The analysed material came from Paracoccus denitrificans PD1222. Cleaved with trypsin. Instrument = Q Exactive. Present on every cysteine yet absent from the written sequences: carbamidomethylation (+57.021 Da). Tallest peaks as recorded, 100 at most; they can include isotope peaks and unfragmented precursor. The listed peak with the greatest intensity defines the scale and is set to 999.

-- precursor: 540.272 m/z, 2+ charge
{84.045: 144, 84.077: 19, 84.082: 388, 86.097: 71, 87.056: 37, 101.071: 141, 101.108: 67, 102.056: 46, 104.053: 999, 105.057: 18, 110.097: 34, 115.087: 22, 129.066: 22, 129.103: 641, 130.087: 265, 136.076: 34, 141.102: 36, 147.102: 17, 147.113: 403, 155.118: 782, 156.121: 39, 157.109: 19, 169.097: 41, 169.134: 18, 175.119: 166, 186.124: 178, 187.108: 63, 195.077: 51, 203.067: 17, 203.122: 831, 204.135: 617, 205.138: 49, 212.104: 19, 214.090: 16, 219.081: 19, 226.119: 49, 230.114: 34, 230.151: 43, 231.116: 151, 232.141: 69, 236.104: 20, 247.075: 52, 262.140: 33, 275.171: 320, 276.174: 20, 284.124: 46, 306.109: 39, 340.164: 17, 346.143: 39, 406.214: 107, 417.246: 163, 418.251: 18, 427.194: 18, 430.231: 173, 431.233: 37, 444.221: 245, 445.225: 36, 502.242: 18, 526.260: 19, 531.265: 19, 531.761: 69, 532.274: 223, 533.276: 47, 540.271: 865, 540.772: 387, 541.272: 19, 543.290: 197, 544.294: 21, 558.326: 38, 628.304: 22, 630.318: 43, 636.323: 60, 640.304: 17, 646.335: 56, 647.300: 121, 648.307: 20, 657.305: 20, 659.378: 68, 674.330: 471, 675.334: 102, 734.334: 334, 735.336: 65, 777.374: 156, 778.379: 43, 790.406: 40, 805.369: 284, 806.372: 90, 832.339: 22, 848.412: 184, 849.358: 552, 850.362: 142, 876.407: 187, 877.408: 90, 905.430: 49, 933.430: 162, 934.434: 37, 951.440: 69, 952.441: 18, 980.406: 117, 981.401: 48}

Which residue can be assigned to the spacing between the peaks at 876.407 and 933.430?
Gap 57.023: glycine (G), residue mass 57.021.

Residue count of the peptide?
Residues: 10.

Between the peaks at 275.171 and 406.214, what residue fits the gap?
The observed gap, 131.043, agrees with the residue mass of methionine (M), 131.040.

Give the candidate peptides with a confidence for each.
  RATDVMMAGK | 99%

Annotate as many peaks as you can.
M immonium (104.05); precursor^2 (540.27); int(VM-CO) (203.12); y1-H2O (129.10); y2 (204.14); b6 (674.33); y1 (147.11); K-NH3 immonium (84.08); precursor^2+i (540.77); y3 (275.17); b7 (805.37); y1-NH3 (130.09); b4 (444.22); b5 (543.29); b8 (876.41); a8 (848.41); y2-H2O (186.12); b9 (933.43); a7 (777.37); int(VM) (231.12); int(AG-CO) (101.07); y4 (406.21); b6+i (675.33); b7+i (806.37); b8+i (877.41); precursor-NH3^2 (531.76); K immonium (101.11); y2-NH3 (187.11); y6 (636.32); a6 (646.34); y9-H2O (905.43); y2+i (205.14); a7+i (778.38); int(DVM) (346.14); b9+i (934.43); b4+i (445.23); int(AG) (129.07); b5+i (544.29); b6-NH3 (657.31); y3+i (276.17); precursor^2+2i (541.27); precursor-H2O^2 (531.27); b5-NH3 (526.26); M immonium+i (105.06); b4-NH3 (427.19)
Looks chimeric with: NPQTQEMMTKPADK, 3+, precursor 540.26. Ions: b2 (212.10); y2 (262.14); b3 (340.16); y4 (430.23); y5 (558.33); y6 (659.38)